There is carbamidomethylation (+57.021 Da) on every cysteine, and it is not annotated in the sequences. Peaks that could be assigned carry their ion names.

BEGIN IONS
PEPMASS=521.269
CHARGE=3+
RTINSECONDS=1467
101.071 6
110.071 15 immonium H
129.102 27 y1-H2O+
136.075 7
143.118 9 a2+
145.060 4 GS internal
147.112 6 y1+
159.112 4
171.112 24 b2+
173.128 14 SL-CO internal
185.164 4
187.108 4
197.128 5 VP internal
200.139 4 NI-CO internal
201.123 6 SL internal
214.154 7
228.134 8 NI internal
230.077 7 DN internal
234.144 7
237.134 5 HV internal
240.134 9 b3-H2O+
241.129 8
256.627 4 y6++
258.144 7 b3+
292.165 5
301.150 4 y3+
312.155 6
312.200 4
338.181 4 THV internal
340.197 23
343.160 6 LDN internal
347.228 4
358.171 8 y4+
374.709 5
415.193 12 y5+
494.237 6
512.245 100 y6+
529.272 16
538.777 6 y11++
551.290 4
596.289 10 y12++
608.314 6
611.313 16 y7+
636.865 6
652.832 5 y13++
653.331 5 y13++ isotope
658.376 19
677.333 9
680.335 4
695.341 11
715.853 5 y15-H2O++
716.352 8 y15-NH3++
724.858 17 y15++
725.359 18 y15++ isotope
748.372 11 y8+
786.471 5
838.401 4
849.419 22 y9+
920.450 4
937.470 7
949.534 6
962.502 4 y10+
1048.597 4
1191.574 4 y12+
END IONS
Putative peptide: IGSLDNITHVPGGGN(-17.03)K
Conf.: 0.70

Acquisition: Sample from Homo sapiens. Experimental condition: material: recombinant tau 0N4R protein; genotype: wild type tau; treatment: PKA then SAPK4 phosphorylation. The peptides result from digestion with trypsin. Analysis was carried out on Q Exactive.